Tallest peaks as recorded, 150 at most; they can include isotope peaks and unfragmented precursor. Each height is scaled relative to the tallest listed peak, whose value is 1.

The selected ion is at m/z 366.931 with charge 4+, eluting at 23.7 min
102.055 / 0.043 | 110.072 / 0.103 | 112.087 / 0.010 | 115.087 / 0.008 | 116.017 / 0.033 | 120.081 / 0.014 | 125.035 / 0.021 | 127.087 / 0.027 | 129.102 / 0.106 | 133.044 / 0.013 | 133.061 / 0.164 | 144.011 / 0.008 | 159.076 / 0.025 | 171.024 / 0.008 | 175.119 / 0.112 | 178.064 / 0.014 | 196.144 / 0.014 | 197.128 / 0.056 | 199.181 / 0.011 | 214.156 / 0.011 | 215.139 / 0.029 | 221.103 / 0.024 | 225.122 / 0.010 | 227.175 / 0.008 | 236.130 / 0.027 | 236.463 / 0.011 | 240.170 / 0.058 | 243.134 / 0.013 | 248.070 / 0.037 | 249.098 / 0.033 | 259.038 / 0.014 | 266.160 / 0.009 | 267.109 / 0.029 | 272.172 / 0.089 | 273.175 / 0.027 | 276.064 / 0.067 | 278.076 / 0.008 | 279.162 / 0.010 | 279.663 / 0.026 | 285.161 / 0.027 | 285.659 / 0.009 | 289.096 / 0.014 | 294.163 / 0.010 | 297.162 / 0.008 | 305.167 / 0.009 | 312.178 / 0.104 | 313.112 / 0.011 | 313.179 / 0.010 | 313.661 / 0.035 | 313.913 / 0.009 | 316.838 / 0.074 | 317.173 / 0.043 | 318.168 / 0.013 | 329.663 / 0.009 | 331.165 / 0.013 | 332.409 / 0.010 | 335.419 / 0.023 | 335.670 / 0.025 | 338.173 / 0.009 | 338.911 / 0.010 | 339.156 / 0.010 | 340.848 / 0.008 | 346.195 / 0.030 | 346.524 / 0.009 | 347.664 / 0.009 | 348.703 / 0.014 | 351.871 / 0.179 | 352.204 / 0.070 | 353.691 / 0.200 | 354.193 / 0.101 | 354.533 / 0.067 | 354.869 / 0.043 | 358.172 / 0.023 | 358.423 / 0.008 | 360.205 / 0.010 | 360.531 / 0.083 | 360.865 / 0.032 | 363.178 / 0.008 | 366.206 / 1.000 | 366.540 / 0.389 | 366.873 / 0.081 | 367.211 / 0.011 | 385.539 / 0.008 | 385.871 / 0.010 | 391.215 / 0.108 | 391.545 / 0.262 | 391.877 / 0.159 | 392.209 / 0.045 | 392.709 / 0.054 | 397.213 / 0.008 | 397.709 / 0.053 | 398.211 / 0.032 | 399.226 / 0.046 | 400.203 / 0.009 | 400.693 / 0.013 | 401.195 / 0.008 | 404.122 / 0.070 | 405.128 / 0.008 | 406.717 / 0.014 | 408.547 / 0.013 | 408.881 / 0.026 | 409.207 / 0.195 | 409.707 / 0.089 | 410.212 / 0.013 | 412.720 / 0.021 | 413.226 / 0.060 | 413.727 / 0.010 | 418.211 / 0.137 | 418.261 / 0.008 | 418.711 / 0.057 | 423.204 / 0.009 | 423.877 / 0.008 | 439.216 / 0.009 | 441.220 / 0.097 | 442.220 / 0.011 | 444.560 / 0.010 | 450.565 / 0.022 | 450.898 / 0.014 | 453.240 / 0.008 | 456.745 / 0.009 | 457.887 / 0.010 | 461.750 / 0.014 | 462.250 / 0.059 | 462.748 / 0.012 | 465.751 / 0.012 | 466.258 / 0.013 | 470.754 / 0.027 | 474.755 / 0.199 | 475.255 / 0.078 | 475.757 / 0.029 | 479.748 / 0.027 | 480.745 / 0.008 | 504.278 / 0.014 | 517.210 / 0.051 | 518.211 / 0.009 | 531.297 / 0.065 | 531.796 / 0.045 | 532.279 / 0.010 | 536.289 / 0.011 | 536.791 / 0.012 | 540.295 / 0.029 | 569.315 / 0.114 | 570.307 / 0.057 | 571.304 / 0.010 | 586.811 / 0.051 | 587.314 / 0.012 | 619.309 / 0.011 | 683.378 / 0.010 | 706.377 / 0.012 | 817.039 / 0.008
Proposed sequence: DC[+57.0215]QLLEHKEHR, probability 99%
Mods: carbamidomethylation on C2
Formula: C60H97N21O20S
Theoretical neutral mass: 1463.6939 Da
Share of listed intensity explained: 38%
Bond coverage: 10 of 10
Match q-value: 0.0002
Neutral mass: 1463.695 Da
Order taken from the database: none
Assigned peaks: {"102.055": "imm E", "110.072": "imm H", "112.087": "imm R-NH3", "133.044": "imm C(cam)", "175.119": "y1", "199.181": "int(LL-CO)", "215.139": "int(LE-CO)", "225.122": "int(LE-H2O)", "227.175": "int(LL)", "236.130": "y5+++", "236.463": "y5+++ isotope", "243.134": "int(LE)", "248.070": "a2", "249.098": "int(EH-H2O)", "266.160": "int(HK)", "267.109": "int(EH)", "276.064": "b2", "285.161": "y4++", "289.096": "int(C[+57.0215]Q)", "312.178": "y2", "313.179": "y2 isotope", "316.838": "y7+++", "317.173": "y7+++ isotope", "338.173": "y10++++", "353.691": "y5++", "354.193": "y5++ isotope", "354.533": "y8+++", "354.869": "y8+++ isotope", "404.122": "b3", "405.128": "b3 isotope", "409.207": "y6-H2O++", "409.707": "y6-H2O++ isotope", "410.212": "y6-H2O++ 2nd isotope", "418.211": "y6++", "418.711": "y6++ isotope", "441.220": "y3", "442.220": "y3 isotope", "450.565": "y10+++", "450.898": "y10+++ isotope", "465.751": "y7-H2O++", "474.755": "y7++", "475.255": "y7++ isotope", "475.757": "y7++ 2nd isotope", "517.210": "b4", "518.211": "b4 isotope", "531.297": "y8++", "531.796": "y8++ isotope", "569.315": "y4", "586.811": "y9-NH3++", "587.314": "y9-NH3++ isotope", "706.377": "y5"}

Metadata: Derived from Homo sapiens. Sample conditions: strain: HEK293T; material: cells; genotype: FLAG-KAP1 overexpression. The protease here was trypsin. Mass spectrometer Q Exactive, fragmentation HCD.